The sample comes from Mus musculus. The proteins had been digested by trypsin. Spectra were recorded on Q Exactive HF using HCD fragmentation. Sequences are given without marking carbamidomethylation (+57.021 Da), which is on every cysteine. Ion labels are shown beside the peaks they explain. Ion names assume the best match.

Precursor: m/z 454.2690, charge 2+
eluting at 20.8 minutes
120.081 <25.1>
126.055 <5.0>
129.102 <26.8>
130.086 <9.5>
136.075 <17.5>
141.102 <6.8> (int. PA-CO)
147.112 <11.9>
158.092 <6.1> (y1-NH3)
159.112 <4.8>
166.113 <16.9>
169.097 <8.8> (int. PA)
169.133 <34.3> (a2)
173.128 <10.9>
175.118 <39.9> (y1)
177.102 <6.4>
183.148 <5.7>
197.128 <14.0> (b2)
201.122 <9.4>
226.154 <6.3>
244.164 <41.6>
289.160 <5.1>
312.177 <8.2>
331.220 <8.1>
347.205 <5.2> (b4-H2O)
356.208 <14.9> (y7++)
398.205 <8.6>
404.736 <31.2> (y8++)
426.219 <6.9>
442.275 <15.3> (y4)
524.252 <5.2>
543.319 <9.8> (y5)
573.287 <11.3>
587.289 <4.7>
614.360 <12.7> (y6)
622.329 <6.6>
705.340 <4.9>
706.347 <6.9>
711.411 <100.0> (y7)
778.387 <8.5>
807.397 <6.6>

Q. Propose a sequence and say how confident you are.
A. VPPATPVAR
Assignment confidence: confident, 99%
Other candidates: none